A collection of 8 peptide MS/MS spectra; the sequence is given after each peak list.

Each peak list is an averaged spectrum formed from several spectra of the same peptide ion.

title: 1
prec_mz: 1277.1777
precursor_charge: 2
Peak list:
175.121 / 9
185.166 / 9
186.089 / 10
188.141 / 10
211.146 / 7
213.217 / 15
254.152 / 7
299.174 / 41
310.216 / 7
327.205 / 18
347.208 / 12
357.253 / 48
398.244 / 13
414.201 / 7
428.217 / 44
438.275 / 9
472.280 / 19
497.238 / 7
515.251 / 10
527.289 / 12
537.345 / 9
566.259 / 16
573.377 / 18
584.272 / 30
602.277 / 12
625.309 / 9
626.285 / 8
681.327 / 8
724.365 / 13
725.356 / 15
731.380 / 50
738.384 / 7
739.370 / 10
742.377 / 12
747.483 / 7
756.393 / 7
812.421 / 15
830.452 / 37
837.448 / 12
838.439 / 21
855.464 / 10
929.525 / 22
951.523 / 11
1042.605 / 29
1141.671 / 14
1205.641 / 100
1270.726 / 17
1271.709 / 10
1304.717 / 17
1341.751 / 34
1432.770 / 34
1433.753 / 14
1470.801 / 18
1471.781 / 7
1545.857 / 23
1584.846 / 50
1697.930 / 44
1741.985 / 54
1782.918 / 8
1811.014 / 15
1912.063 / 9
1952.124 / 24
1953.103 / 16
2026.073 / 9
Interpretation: IVNAEN(deam)TLLNEAEVLVVC(cam)VDPLK, confident
Formula: C112H189N27O38S
Share of listed intensity explained: 48%
Bond coverage: 17 of 22
From protein: Acyl-CoA thioester hydrolase YbgC (ybgC, P0A8Z3)
Peak labels: 185.166 is a2, 186.089 is int(NA), 211.146 is int(PL), 327.205 is b3, 357.253 is y3, 398.244 is b4, 414.201 is int(VNAE), 428.217 is int(LNEA), 472.280 is y4, 527.289 is b5, 725.356 is b7-H2O, 731.380 is y6, 830.452 is y7, 838.439 is b8-H2O, 929.525 is y8, 951.523 is b9-H2O, 1042.605 is y9, 1141.671 is y10, 1270.726 is y11, 1271.709 is y11 iso1, 1341.751 is y12, 1470.801 is y13, 1471.781 is y13 iso1, 1584.846 is y14, 1697.930 is y15, 1811.014 is y16, 1912.063 is y17

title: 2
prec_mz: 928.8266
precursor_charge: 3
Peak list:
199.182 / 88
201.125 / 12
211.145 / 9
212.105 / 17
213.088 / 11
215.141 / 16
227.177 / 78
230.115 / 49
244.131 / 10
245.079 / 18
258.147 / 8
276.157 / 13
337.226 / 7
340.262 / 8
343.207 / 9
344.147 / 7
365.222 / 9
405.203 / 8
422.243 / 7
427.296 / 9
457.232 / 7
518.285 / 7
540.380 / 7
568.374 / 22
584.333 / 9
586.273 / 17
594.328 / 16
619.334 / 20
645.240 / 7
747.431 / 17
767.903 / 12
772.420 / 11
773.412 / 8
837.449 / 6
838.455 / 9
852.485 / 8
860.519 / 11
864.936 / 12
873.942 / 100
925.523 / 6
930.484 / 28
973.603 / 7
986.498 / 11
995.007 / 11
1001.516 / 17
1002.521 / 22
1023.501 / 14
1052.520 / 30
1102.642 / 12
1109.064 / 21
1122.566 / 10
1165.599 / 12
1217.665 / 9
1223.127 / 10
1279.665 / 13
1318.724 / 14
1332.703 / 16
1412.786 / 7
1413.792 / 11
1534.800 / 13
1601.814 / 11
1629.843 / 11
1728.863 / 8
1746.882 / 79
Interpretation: IIIDLLDELPDSETDELLKTLEEK, confident
Formula: C123H206N26O46
Share of listed intensity explained: 70%
Bond coverage: 19 of 23
Peak labels: 199.182 is a2, 211.145 is int(LP), 213.088 is int(PD), 215.141 is int(TL), 227.177 is b2, 245.079 is int(DE), 258.147 is y2-H2O, 276.157 is y2, 340.262 is b3, 405.203 is y3, 422.243 is y7-NH3^2+, 457.232 is int(DLLD), 518.285 is y4, 540.380 is a5, 568.374 is b5, 619.334 is y5, 645.240 is int(PDSETD), 747.431 is y6, 767.903 is y13^2+, 860.519 is y7, 864.936 is y15-H2O^2+, 873.942 is y15^2+, 925.523 is b8, 930.484 is y16^2+, 973.603 is y8, 986.498 is y17-NH3^2+, 995.007 is y17^2+, 1052.520 is y18^2+, 1102.642 is y9, 1109.064 is y19^2+, 1165.599 is y20^2+, 1217.665 is y10, 1223.127 is y21^2+, 1279.665 is y22^2+, 1318.724 is y11, 1534.800 is y13, 1728.863 is y15-H2O, 1746.882 is y15

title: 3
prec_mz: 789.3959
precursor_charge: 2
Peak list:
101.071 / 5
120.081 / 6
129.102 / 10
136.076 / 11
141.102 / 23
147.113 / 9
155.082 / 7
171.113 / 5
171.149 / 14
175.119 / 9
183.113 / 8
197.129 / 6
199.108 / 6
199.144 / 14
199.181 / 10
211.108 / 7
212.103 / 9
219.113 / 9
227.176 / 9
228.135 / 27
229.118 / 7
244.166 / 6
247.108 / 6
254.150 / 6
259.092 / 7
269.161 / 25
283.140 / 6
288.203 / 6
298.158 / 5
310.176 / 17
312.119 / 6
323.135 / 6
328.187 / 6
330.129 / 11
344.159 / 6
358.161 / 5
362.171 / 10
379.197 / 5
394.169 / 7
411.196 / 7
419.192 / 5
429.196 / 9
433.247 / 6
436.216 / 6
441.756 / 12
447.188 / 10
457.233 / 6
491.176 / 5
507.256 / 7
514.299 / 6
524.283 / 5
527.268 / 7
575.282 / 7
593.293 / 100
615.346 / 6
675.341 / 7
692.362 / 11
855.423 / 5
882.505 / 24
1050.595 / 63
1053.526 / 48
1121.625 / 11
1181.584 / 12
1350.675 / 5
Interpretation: IN(deam)PAGAPTYVPGEYK, confident
Formula: C73H108N16O23
Share of listed intensity explained: 41%
Bond coverage: 8 of 14
From protein: Trigger factor (tig, P0A850)
Peak labels: 129.102 is y1-H2O, 136.076 is imm(Y), 147.113 is y1, 211.108 is b2-H2O, 229.118 is b2, 254.150 is int(VPG), 310.176 is y2, 344.159 is int(PTY-H2O), 362.171 is int(PTY), 379.197 is b4-H2O, 436.216 is b5-H2O, 447.188 is int(PGEY), 507.256 is b6-H2O, 527.268 is y9^2+, 575.282 is y5-H2O, 593.293 is y5, 675.341 is y13^2+, 692.362 is y6, 855.423 is y7, 1053.526 is y9, 1181.584 is y11

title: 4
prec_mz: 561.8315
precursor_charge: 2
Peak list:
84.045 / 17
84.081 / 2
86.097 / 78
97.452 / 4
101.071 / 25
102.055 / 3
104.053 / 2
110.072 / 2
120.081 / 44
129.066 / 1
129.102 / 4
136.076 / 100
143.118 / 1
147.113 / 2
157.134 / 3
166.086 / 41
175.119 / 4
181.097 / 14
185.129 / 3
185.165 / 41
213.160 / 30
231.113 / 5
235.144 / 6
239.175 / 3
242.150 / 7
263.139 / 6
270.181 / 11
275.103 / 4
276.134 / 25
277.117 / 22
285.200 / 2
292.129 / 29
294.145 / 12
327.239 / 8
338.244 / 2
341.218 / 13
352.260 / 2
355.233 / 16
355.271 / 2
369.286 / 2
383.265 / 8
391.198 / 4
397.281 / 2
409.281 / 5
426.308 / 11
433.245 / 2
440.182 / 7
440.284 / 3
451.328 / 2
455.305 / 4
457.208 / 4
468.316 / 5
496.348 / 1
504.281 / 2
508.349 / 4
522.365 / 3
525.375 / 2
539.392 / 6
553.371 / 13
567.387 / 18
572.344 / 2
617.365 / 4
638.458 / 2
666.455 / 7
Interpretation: IVALGLVYQF, confident
Formula: C56H87N11O13
Share of listed intensity explained: 82%
Bond coverage: 6 of 9
Peak labels: 84.045 is imm(Q-NH3), 86.097 is imm(L/I), 101.071 is imm(Q), 120.081 is imm(F), 136.076 is imm(Y), 157.134 is int(AL-CO), 166.086 is y1, 185.129 is int(AL), 185.165 is a2, 213.160 is b2, 235.144 is int(VY-CO), 242.150 is int(ALG), 263.139 is int(VY), 270.181 is int(GLV), 276.134 is y2-H2O, 277.117 is y2-NH3, 292.129 is int(YQ), 294.145 is y2, 341.218 is int(VALG), 355.233 is int(ALGL), 369.286 is a4, 383.265 is int(LGLV), 391.198 is int(VYQ), 397.281 is b4, 433.245 is int(GLVY), 440.182 is y3-NH3, 457.208 is y3, 504.281 is int(LVYQ), 539.392 is a6, 567.387 is b6, 638.458 is a7, 666.455 is b7

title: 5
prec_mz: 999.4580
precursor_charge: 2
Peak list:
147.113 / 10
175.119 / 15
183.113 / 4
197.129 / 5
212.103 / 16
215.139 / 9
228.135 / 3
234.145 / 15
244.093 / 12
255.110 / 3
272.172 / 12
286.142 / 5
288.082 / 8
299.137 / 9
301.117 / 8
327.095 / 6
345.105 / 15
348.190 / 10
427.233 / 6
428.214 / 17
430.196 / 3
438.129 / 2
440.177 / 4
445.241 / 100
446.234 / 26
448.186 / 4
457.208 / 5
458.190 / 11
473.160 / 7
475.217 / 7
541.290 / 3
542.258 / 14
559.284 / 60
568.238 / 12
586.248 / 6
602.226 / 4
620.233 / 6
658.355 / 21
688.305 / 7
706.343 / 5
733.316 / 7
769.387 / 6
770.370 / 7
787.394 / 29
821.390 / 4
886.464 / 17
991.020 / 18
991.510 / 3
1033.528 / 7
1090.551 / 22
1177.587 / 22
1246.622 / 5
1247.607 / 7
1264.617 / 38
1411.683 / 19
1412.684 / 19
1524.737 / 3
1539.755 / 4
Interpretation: IGDGDQ(deam)FSSGFVEVNPNSK, confident
Formula: C86H128N22O33
Share of listed intensity explained: 72%
Bond coverage: 15 of 18
From protein: Disulfide-bond oxidoreductase YghU (yghU, Q46845)
Peak labels: 147.113 is y1, 212.103 is int(NP), 234.145 is y2, 286.142 is b3, 288.082 is int(DGD), 299.137 is int(PNS), 345.105 is int(GDGD), 348.190 is y3, 427.233 is y4-H2O, 428.214 is y4-NH3, 430.196 is a5, 440.177 is b5-H2O, 445.241 is y4, 458.190 is b5, 542.258 is y5-NH3, 559.284 is y5, 658.355 is y6, 706.343 is y13^2+, 769.387 is y7-H2O, 770.370 is y7-NH3, 787.394 is y7, 886.464 is y8, 1033.528 is y9, 1090.551 is y10, 1177.587 is y11, 1246.622 is y12-H2O, 1247.607 is y12-NH3, 1264.617 is y12, 1411.683 is y13, 1412.684 is y13 iso1

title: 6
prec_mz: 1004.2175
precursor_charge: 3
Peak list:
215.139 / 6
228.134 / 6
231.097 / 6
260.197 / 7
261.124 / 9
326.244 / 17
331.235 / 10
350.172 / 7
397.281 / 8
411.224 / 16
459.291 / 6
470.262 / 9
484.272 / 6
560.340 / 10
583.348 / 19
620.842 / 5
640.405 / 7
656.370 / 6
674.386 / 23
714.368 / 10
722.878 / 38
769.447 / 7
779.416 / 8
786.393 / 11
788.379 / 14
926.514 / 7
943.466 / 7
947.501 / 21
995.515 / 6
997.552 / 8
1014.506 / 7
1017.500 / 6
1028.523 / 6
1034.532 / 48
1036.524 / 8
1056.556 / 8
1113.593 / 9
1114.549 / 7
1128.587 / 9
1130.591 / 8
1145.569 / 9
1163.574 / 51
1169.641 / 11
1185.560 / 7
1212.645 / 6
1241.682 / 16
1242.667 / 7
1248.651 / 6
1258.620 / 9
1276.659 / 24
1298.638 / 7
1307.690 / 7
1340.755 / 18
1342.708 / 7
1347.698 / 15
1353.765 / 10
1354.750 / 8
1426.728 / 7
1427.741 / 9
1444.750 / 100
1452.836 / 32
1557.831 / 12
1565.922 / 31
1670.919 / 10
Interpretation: IVIAGEITEADKVLLPAIESC(cam)IN(deam)TQALK, fairly confident
Formula: C133H228N32O44S
Share of listed intensity explained: 27%
Bond coverage: 12 of 27
From protein: DNA-binding transcriptional dual regulator NagC (nagC, P0AF20)
Peak labels: 260.197 is y2, 326.244 is b3, 331.235 is y3, 397.281 is b4, 411.224 is int(PAIE), 459.291 is y4, 560.340 is y5, 583.348 is b6, 620.842 is b12^2+, 714.368 is y13-H2O^2+, 926.514 is b9, 997.552 is b10, 1017.500 is y9-H2O, 1276.659 is b24^2+, 1307.690 is y24^2+, 1427.741 is y13-H2O, 1452.836 is b14, 1565.922 is b15

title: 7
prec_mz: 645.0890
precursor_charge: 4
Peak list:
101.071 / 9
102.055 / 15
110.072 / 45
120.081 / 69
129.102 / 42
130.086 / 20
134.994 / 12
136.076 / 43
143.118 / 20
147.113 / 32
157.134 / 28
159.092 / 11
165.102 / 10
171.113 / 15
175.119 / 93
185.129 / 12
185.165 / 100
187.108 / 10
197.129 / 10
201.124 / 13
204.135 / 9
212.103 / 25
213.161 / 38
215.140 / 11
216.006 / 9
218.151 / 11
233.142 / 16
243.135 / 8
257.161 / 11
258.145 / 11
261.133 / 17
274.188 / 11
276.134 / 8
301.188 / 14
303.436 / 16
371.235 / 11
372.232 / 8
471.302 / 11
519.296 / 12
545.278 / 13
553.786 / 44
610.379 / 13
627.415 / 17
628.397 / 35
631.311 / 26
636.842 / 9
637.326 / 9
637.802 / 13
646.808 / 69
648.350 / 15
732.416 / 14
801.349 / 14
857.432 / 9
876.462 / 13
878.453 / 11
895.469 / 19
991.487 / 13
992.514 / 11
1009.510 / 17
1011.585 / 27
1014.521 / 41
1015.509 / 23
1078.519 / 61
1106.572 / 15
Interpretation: IQQADVVVYDRLVSDDIM(ox)NLVR, fairly confident
Formula: C111H185N31O37S
Share of listed intensity explained: 25%
Bond coverage: 6 of 21
From protein: Siroheme synthase (cysG, P0AEA8)
Peak labels: 101.071 is imm(Q), 136.076 is imm(Y), 175.119 is y1, 257.161 is y2-NH3, 274.188 is y2, 636.842 is y11-H2O^2+, 637.326 is b6-H2O, 648.350 is y5, 876.462 is y7, 991.487 is y8, 1014.521 is y9-CH4SO, 1015.509 is y9-CH4SO iso1, 1078.519 is y9

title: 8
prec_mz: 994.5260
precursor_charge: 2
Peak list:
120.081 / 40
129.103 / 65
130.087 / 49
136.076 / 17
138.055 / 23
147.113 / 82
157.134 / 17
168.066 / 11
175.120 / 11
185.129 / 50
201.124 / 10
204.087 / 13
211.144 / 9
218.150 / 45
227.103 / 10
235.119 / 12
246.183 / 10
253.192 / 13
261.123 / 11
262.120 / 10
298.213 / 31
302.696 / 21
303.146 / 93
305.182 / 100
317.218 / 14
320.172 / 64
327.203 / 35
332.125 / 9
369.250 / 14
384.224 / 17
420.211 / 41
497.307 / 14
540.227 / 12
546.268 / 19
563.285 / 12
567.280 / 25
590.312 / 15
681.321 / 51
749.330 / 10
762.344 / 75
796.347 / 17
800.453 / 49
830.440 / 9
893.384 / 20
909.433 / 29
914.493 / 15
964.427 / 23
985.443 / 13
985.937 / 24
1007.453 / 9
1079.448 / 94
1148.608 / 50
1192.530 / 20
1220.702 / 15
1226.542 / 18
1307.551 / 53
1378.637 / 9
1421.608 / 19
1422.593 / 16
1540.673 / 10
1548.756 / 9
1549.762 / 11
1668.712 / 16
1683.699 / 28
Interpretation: IAIAAGIDDPHNPIGTDAVK, confident
Formula: C87H142N24O29
Share of listed intensity explained: 33%
Bond coverage: 12 of 19
Peak labels: 129.103 is y1-H2O, 130.087 is y1-NH3, 147.113 is y1, 157.134 is a2, 185.129 is b2, 246.183 is y2, 298.213 is b3, 317.218 is y3, 327.203 is int(AIAA), 369.250 is b4, 497.307 is b6, 590.312 is y6, 681.321 is y13-NH3^2+, 800.453 is y8, 914.493 is y9, 1148.608 is y11, 1548.756 is y15, 1549.762 is y15 iso1

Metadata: Organism: Escherichia coli. These are HCD spectra.